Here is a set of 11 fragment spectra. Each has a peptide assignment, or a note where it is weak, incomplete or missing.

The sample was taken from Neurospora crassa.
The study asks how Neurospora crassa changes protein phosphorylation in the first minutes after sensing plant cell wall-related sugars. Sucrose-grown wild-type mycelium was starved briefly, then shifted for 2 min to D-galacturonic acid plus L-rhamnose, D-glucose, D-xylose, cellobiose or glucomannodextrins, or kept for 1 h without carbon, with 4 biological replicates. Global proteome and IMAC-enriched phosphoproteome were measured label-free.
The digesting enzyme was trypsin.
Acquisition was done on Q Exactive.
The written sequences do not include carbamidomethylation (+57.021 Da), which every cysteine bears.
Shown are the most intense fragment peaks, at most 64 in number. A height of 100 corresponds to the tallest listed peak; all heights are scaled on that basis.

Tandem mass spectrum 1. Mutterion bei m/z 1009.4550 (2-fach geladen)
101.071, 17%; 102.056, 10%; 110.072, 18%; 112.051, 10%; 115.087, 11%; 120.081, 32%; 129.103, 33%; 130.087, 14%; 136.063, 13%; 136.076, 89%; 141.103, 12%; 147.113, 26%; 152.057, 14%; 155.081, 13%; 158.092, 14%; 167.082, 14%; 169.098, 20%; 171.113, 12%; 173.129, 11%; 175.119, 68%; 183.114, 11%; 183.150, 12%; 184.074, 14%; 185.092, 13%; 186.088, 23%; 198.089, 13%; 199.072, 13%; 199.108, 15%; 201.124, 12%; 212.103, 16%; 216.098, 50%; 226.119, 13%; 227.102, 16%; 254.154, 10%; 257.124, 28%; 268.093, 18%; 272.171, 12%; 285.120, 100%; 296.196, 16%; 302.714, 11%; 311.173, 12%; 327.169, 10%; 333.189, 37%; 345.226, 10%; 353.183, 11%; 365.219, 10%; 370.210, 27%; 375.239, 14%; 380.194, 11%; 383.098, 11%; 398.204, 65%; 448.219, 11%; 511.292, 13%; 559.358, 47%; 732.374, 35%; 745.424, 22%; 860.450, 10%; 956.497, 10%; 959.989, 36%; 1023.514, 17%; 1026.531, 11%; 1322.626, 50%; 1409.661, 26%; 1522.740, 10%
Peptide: SQS[Phospho]LLSPSDYDADAISIR, 98%
Matched peaks: 175.12 y1 | 375.24 y3 | 559.36 y5 | 745.42 y7 | 860.45 y8 | 1023.51 y9 | 1322.63 y12 | 1409.66 y13 | 1522.74 y14 | 216.10 b2 | 383.10 b3 | 158.09 y1-NH3 | 198.09 b2-H2O | 199.07 b2-NH3 | 285.12 b3-H3PO4 | 398.20 b4-H3PO4 | 511.29 b5-H3PO4 | 167.08 internal-SP-H2O | 173.13 internal-LS-CO | 183.11 internal-LS-H2O | 185.09 internal-SP | 201.12 internal-LS | 101.07 Imm-Q | 136.08 Imm-Y

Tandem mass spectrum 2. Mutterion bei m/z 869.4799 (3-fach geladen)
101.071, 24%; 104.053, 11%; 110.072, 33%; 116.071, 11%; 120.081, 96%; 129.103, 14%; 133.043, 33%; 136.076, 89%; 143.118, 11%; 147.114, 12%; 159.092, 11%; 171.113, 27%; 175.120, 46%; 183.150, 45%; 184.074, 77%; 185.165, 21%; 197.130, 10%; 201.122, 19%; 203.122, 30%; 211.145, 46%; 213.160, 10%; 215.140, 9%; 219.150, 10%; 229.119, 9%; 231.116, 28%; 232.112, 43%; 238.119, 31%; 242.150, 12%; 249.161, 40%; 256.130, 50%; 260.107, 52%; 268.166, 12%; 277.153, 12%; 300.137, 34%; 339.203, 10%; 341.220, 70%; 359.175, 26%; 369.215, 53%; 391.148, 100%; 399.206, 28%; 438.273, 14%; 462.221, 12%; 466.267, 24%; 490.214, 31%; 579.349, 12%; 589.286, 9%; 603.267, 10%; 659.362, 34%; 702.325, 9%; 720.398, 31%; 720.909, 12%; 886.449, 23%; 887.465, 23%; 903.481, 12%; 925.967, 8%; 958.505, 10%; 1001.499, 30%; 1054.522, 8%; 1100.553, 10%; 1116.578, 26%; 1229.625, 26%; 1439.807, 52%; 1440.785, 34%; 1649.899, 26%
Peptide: MVCVVPTGLPIPLLSAALDSLFHR, 90%
Matched peaks: 175.12 y1 | 659.36 y5 | 887.47 y7 | 958.51 y8 | 1116.58 y10 | 1439.81 y13 | 720.40 y13²⁺ | 231.12 b2 | 391.15 b3 | 490.21 b4 | 589.29 b5 | 1054.52 b10 | 203.12 a2 | 462.22 a4 | 238.12 internal-PTG-H2O | 256.13 internal-PTG | 268.17 internal-GLP | 359.18 internal-VCV | 369.22 internal-PTGL | 466.27 internal-PTGLP | 579.35 internal-PTGLPI | 104.05 Imm-M | 110.07 Imm-H | 120.08 Imm-F | 133.04 Imm-C(cam)

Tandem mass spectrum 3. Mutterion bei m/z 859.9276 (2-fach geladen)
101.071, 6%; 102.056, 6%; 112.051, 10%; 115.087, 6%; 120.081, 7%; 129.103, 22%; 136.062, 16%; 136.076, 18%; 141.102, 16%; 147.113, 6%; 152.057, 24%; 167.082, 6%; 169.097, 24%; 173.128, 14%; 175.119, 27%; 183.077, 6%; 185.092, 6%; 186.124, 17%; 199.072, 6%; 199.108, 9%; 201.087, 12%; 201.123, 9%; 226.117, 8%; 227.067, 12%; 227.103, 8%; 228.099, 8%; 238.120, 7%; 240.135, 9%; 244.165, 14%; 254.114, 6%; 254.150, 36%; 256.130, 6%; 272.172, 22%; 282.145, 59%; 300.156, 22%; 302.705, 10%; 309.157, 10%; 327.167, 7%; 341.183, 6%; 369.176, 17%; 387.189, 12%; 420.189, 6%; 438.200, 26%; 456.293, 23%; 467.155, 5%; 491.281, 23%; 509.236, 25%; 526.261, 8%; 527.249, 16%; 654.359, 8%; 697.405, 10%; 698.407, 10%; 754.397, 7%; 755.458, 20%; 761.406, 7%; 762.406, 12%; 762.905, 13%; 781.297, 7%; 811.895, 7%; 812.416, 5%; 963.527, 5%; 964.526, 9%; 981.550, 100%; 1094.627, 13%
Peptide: [Acetyl]-ASVS[Phospho]SALPEGNKPALR, 75%; or [Acetyl]-ASVSS[Phospho]ALPEGNKPALR, 25%
The site of the modification is ambiguous.
Matched peaks (top candidate): 175.12 y1 | 456.29 y4 | 755.46 y7 | 981.55 y9 | 491.28 y9²⁺ | 1094.63 y10 | 201.09 b2 | 300.16 b3 | 467.16 b4 | 964.53 y9-NH3 | 183.08 b2-H2O | 282.15 b3-H2O | 369.18 b4-H3PO4 | 527.25 b6-H3PO4 | 526.26 internal-PEGNK | 102.06 Imm-E

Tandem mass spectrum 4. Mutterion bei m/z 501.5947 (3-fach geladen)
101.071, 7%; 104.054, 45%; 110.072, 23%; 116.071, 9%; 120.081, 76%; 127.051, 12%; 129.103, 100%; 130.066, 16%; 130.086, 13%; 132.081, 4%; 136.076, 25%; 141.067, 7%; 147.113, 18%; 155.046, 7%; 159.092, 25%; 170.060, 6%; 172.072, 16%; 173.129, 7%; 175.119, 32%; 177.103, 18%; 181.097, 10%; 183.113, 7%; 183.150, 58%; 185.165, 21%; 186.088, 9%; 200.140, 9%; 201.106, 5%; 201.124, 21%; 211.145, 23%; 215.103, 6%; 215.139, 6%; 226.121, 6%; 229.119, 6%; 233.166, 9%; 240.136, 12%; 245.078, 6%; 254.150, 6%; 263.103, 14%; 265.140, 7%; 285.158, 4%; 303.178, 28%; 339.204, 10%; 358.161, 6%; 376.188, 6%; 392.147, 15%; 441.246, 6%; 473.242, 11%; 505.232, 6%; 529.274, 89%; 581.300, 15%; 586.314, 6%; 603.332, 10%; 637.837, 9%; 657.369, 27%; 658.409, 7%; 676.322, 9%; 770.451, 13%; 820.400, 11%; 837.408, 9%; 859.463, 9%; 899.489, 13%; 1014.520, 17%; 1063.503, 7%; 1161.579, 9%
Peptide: MPLFDELKPEQR, 99%
Matched peaks: 175.12 y1 | 303.18 y2 | 529.27 y4 | 265.14 y4²⁺ | 657.37 y5 | 770.45 y6 | 899.49 y7 | 1014.52 y8 | 1161.58 y9 | 581.30 y9²⁺ | 637.84 y10²⁺ | 441.25 y7-H2O²⁺ | 201.11 a2 | 358.16 internal-DEL | 376.19 internal-LFD | 392.15 internal-FDE | 473.24 internal-PLFD | 505.23 internal-LFDE | 101.07 Imm-Q | 104.05 Imm-M | 120.08 Imm-F

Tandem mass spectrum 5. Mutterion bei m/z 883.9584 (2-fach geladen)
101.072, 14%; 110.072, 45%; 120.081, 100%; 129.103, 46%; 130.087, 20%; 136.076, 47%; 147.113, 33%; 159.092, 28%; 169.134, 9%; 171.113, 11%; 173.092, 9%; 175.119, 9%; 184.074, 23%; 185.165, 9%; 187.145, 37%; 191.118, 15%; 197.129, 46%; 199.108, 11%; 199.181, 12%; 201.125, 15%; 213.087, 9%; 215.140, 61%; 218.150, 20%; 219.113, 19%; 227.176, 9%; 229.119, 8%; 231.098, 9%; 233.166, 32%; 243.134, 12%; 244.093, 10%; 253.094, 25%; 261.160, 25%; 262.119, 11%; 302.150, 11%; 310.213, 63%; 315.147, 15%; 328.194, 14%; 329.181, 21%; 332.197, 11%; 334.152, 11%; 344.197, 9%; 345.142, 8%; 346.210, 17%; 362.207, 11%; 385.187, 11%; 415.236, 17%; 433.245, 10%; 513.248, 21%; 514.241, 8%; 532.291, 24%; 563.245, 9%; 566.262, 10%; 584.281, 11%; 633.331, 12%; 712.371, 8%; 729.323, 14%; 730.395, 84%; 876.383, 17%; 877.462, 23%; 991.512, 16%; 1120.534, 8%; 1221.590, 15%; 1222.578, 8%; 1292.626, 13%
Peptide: LTIFATENFPTWQAK, 99%
Matched peaks: 147.11 y1 | 218.15 y2 | 346.21 y3 | 532.29 y4 | 633.33 y5 | 730.40 y6 | 877.46 y7 | 991.51 y8 | 1120.53 y9 | 1221.59 y10 | 1292.63 y11 | 215.14 b2 | 129.10 y1-H2O | 130.09 y1-NH3 | 201.13 y2-NH3 | 329.18 y3-NH3 | 712.37 y6-H2O | 197.13 b2-H2O | 310.21 b3-H2O | 187.15 a2 | 171.11 internal-PT-CO | 173.09 internal-AT | 191.12 internal-FA-CO | 199.11 internal-PT | 213.09 internal-TE-H2O | 219.11 internal-FA | 231.10 internal-TE | 233.17 internal-IF-CO | 244.09 internal-EN | 261.16 internal-IF | 262.12 internal-NF | 315.15 internal-WQ | 332.20 internal-IFA | 344.20 internal-TIF-H2O | 345.14 internal-TEN | 362.21 internal-TIF | 385.19 internal-PTW | 433.25 internal-TIFA | 513.25 internal-PTWQ | 584.28 internal-PTWQA | 101.07 Imm-Q | 120.08 Imm-F | 159.09 Imm-W

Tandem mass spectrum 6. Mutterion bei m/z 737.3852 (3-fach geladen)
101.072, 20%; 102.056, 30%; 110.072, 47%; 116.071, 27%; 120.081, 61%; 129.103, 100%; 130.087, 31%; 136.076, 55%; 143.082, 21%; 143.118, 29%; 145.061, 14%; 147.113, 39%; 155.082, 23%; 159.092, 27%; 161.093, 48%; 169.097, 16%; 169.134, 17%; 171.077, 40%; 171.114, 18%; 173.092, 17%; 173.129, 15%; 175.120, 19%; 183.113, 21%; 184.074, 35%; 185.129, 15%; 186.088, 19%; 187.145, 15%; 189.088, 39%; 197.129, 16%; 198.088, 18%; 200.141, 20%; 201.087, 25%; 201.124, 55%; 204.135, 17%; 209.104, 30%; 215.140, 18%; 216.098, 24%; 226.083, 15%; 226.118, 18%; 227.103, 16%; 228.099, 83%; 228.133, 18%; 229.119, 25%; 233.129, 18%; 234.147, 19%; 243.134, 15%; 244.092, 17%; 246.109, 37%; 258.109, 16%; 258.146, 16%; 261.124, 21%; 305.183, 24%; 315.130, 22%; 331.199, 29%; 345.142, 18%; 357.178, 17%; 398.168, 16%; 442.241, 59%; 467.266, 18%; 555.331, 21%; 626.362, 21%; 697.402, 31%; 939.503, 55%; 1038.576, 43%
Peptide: TSGLSGAELENIVNQAAIHASK, 99%
Matched peaks: 147.11 y1 | 234.15 y2 | 305.18 y3 | 442.24 y4 | 555.33 y5 | 626.36 y6 | 697.40 y7 | 939.50 y9 | 1038.58 y10 | 189.09 b2 | 246.11 b3 | 129.10 y1-H2O | 130.09 y1-NH3 | 171.08 b2-H2O | 228.10 b3-H2O | 161.09 a2 | 198.09 internal-SGA-H2O | 216.10 internal-SGA | 258.11 internal-GAE | 258.15 internal-SGL | 345.14 internal-SGAE | 357.18 internal-LEN | 101.07 Imm-Q | 102.06 Imm-E | 110.07 Imm-H

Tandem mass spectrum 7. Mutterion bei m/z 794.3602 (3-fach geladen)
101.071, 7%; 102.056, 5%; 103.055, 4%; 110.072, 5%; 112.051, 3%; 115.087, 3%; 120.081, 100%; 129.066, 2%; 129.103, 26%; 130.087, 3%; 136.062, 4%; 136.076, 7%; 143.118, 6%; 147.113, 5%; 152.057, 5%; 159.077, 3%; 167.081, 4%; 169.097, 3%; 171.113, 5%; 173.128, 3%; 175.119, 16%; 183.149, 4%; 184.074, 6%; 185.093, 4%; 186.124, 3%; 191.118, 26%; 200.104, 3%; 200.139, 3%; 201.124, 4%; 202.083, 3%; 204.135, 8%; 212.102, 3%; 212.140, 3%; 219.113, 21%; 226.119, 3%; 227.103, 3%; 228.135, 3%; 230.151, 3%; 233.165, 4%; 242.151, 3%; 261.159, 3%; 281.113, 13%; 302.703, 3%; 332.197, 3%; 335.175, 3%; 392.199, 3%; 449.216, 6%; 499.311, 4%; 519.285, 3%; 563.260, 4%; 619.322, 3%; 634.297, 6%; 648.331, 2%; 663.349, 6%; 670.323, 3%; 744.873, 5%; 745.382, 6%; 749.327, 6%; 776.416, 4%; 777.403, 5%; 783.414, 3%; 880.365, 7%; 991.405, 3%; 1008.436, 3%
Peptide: AFISTKPSFS[Phospho]NLQMDANGGMGK, 45%; or AFISTKPS[Phospho]FSNLQMDANGGMGK, 25%; or AFIS[Phospho]TKPSFSNLQMDANGGMGK, 15%; or AFIST[Phospho]KPSFSNLQMDANGGMGK, 15%
The site of the modification is ambiguous.
Matched peaks (top candidate): 147.11 y1 | 204.14 y2 | 335.18 y3 | 392.20 y4 | 449.22 y5 | 563.26 y6 | 634.30 y7 | 749.33 y8 | 880.37 y9 | 1008.44 y10 | 219.11 b2 | 332.20 b3 | 129.10 y1-H2O | 130.09 y1-NH3 | 186.12 y2-H2O | 991.41 y10-NH3 | 191.12 a2 | 167.08 internal-PS-H2O | 173.13 internal-IS-CO | 185.09 internal-PS | 200.14 internal-NL-CO | 201.12 internal-IS | 212.14 internal-TK-H2O | 228.14 internal-NL | 230.15 internal-TK | 233.17 internal-FI-CO | 242.15 internal-LQ | 261.16 internal-FI | 101.07 Imm-Q | 120.08 Imm-F

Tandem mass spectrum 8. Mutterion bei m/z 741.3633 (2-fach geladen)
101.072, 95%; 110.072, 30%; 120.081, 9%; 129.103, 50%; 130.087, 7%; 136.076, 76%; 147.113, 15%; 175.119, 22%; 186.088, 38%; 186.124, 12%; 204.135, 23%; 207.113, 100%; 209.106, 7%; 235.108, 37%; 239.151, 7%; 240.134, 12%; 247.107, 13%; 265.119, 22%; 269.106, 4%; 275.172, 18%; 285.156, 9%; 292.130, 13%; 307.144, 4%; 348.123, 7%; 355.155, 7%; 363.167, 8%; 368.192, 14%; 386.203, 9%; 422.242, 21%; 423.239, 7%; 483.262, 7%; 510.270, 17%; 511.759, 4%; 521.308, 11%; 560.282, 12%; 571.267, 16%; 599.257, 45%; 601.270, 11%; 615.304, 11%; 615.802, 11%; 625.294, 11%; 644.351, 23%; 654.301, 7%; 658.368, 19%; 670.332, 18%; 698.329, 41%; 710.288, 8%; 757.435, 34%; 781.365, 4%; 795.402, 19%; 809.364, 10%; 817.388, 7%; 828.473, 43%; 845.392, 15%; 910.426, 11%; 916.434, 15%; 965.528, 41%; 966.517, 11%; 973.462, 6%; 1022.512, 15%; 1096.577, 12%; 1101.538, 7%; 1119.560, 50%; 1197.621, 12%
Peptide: AYQPGGSYHVFAGK, 99%
Matched peaks: 147.11 y1 | 204.14 y2 | 275.17 y3 | 422.24 y4 | 521.31 y5 | 658.37 y6 | 1022.51 y10 | 511.76 y10²⁺ | 1119.56 y11 | 560.28 y11²⁺ | 235.11 b2 | 363.17 b3 | 129.10 y1-H2O | 130.09 y1-NH3 | 186.12 y2-H2O | 615.30 y12-H2O²⁺ | 615.80 y12-NH3²⁺ | 207.11 a2 | 599.26 internal-PGGSYH | 101.07 Imm-Q | 110.07 Imm-H | 120.08 Imm-F | 136.08 Imm-Y

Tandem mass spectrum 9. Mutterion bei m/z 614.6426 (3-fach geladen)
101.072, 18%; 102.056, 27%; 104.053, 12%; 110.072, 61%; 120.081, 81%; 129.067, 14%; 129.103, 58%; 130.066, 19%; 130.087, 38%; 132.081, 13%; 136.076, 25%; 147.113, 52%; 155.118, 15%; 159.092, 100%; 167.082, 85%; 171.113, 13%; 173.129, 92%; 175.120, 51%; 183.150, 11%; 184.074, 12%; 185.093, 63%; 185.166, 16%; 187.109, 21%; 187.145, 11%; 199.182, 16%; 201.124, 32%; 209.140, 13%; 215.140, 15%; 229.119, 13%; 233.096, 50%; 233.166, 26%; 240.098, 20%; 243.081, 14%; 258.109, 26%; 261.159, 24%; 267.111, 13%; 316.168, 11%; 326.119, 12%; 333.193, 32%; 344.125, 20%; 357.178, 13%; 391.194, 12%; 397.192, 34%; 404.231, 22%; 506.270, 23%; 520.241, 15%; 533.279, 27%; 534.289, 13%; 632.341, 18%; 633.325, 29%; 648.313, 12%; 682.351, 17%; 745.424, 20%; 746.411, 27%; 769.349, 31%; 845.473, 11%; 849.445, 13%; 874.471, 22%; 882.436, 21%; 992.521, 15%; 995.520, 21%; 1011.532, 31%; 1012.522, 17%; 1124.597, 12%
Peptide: EMTVEQIHELVEAWK, 99%
Matched peaks: 147.11 y1 | 333.19 y2 | 404.23 y3 | 533.28 y4 | 632.34 y5 | 745.42 y6 | 874.47 y7 | 1011.53 y8 | 506.27 y8²⁺ | 1124.60 y9 | 129.10 y1-H2O | 130.09 y1-NH3 | 316.17 y2-NH3 | 682.35 y11-H2O²⁺ | 243.08 b2-H2O | 344.13 b3-H2O | 102.06 a1 | 233.10 a2 | 357.18 internal-VEQ | 101.07 Imm-Q | 104.05 Imm-M | 110.07 Imm-H | 159.09 Imm-W

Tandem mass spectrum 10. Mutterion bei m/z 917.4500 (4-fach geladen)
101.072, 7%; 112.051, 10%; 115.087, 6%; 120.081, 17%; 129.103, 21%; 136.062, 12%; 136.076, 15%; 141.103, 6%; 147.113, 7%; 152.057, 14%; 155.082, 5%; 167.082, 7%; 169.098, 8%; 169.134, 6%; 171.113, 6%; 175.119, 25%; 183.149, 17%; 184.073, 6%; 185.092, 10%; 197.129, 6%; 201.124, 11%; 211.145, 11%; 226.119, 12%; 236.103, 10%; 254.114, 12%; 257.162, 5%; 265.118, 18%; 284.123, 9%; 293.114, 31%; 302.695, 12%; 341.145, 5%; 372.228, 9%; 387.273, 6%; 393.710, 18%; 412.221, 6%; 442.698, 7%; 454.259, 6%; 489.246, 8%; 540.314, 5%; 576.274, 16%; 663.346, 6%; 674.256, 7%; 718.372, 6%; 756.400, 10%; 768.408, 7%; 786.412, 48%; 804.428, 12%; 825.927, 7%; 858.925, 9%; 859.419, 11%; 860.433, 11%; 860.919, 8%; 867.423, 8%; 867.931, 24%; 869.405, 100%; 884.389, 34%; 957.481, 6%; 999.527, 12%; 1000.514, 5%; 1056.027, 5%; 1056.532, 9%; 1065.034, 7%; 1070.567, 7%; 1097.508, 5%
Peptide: EYVPGEKKPLAQQQETSQSPSSVAGGVPLSGTSS[Phospho]R, 25%; or EYVPGEKKPLAQQQETSQSPSSVAGGVPLSGTS[Phospho]SR, 25%; or EYVPGEKKPLAQQQETSQSPSSVAGGVPLSGT[Phospho]SSR, 25%; or EYVPGEKKPLAQQQETSQSPSSVAGGVPLS[Phospho]GTSSR, 10%
The site of the modification is ambiguous.
Matched peaks (top candidate): 175.12 y1 | 674.26 y6 | 884.39 y8 | 442.70 y8²⁺ | 1097.51 y11 | 293.11 b2 | 957.48 b17²⁺ | 1065.03 b19²⁺ | 489.25 y5-H3PO4 | 576.27 y6-H3PO4 | 786.41 y8-H3PO4 | 393.71 y8-H3PO4²⁺ | 999.53 y11-H3PO4 | 1070.57 y12-H3PO4 | 1056.03 b19-H2O²⁺ | 1056.53 b19-NH3²⁺ | 265.12 a2 | 284.12 internal-PGE | 412.22 internal-PGEK | 540.31 internal-PGEKK | 101.07 Imm-Q | 136.08 Imm-Y

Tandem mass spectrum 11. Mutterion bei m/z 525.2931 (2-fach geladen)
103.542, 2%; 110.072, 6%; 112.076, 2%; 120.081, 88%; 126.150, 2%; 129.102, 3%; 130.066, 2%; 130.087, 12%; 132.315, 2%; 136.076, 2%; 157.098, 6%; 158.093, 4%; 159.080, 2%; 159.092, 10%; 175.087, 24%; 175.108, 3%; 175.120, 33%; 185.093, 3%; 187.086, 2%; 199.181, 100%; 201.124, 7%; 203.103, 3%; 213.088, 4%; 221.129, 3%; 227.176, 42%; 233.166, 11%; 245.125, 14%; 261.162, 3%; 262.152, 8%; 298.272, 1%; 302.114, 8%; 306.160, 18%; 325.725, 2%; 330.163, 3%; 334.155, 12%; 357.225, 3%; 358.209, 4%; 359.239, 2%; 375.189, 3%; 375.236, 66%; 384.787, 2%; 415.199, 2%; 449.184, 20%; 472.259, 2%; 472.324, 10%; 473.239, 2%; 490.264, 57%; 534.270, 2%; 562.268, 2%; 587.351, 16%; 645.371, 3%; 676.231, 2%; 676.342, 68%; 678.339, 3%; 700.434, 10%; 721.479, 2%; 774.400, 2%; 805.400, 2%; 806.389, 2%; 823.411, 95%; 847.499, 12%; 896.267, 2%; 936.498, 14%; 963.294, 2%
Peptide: LLFWDISR, 99%
Matched peaks: 175.12 y1 | 262.15 y2 | 375.24 y3 | 490.26 y4 | 676.34 y5 | 823.41 y6 | 936.50 y7 | 227.18 b2 | 158.09 y1-NH3 | 245.13 y2-NH3 | 357.23 y3-H2O | 358.21 y3-NH3 | 473.24 y4-NH3 | 330.16 y5-NH3²⁺ | 805.40 y6-H2O | 806.39 y6-NH3 | 199.18 a2 | 201.12 internal-IS | 233.17 internal-LF-CO | 261.16 internal-LF | 302.11 internal-WD | 306.16 internal-FW-CO | 334.16 internal-FW | 415.20 internal-WDI | 449.18 internal-FWD | 562.27 internal-LFWD | 120.08 Imm-F | 159.09 Imm-W